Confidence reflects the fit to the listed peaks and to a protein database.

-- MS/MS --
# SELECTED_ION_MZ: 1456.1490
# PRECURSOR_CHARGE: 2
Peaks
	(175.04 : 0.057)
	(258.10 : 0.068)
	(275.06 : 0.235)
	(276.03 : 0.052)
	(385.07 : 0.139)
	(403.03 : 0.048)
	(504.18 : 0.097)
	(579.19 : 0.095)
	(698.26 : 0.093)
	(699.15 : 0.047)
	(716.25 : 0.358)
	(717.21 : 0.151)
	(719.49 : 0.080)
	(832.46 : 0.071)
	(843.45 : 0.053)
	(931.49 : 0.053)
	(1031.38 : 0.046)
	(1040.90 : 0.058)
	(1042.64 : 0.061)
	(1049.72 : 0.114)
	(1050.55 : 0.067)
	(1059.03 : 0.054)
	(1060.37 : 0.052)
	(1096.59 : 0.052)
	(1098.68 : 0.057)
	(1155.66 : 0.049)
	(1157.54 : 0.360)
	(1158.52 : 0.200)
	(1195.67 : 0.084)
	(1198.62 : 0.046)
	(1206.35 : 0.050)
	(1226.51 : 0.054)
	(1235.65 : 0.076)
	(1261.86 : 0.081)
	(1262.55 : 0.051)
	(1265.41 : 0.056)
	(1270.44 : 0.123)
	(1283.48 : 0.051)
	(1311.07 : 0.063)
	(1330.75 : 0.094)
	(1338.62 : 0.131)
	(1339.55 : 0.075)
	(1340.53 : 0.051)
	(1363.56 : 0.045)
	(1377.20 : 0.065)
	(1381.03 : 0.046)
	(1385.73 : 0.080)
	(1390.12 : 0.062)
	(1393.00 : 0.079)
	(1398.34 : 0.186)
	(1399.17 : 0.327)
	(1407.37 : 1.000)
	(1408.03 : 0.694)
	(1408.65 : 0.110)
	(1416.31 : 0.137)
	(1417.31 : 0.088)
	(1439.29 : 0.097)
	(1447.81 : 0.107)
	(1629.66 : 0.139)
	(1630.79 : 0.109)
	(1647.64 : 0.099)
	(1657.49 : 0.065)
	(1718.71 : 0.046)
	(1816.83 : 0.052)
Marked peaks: 175.04 [y1], 719.49 [y6], 832.46 [y7], 931.49 [y8], 1157.54 [y10], 1098.68 [y18++], 275.06 [b2], 403.03 [b3], 504.18 [b4], 716.25 [b6], 1042.64 [y9-H2O], 1226.51 [y11-H3PO4], 1363.56 [y12-H3PO4], 1816.83 [y15-NH3], 1155.66 [y20-H3PO4++], 1195.67 [y20-H2O++], 1206.35 [y21-H3PO4++], 1270.44 [y22-H3PO4++], 1338.62 [y23-H3PO4++], 258.10 [b2-NH3], 385.07 [b3-H2O], 698.26 [b6-H2O], 1049.72 [y18-H3PO4++ or y17++], 1407.37 [precursor-H3PO4++], 717.21 [b6 iso1], 1158.52 [y10 iso1]
Matches:
* HHQTPDPHQEENHS[Phospho]PEVIGTWSLR [very strong]
PTMs: phosphorylation on S14 | Molecular formula: C122H180N39O43P | Error: -0.0 ppm | Matched intensity: 51% | Backbone bonds with an ion: 9 of 23 | Precursor neutral mass: 2910.283 Da | Stretches of unproven order: P5-D6, P7-S14, P15-E16, G19-L23

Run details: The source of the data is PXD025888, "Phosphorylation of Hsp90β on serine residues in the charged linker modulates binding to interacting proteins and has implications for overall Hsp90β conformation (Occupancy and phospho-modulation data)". The specimen is from Homo sapiens. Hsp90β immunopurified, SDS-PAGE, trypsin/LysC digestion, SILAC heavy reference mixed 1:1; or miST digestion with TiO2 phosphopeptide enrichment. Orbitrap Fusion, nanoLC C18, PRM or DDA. The measurements were made on Orbitrap Fusion. Low-resolution MS/MS; allow 0.5 m/z on fragment masses.